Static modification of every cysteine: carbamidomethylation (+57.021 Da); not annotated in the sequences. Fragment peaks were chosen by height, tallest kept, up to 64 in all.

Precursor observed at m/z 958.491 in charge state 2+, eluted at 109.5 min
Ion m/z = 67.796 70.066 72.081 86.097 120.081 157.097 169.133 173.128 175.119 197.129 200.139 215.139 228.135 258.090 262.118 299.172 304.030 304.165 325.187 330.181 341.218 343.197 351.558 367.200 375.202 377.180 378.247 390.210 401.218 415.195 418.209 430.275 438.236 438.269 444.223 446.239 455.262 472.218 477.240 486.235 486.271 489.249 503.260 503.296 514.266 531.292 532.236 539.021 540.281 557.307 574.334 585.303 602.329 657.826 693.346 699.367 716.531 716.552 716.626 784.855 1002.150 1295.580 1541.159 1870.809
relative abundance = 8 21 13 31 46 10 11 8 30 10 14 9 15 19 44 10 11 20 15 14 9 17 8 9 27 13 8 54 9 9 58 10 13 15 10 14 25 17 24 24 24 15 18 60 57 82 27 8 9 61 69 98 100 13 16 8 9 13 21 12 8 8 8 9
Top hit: GVFNIAPCPSDALALTNR
Match confidence: 0.99
PTMs: only the fixed ones | Elemental formula: C83H134N24O26S | Theoretical neutral mass: 1914.9622 Da | Share of listed intensity explained: 69% | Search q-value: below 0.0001 | Protein match: Vesicular-fusion protein SEC18 (CNAG_06600, J9VW35) | Order taken from the database: G1-V2, P7-L13, T16-N17
Annotated peaks: 70.07 is imm P, 72.08 is imm V, 86.10 is imm L/I, 120.08 is imm F, 157.10 is b2, 175.12 is y1, 197.13 is int(LT-H2O), 200.14 is int(NI-CO), 215.14 is int(LT), 228.14 is int(NI), 258.09 is int(PC), 262.12 is int(FN), 299.17 is int(NIA), 304.17 is b3, 375.20 is int(FNI), 390.21 is y3, 418.21 is b4, 446.24 is int(FNIA), 486.27 is y4-NH3, 503.30 is y4, 514.27 is b5-NH3, 531.29 is b5, 557.31 is y5-NH3, 574.33 is y5, 585.30 is b6-NH3, 602.33 is b6, 657.83 is y12^2, 693.35 is y13^2

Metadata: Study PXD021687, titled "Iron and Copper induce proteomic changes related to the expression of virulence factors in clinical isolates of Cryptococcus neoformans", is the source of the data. Derived from Cryptococcus neoformans VNI. Digestion was done with trypsin. Mass spectrometer: Q Exactive HF.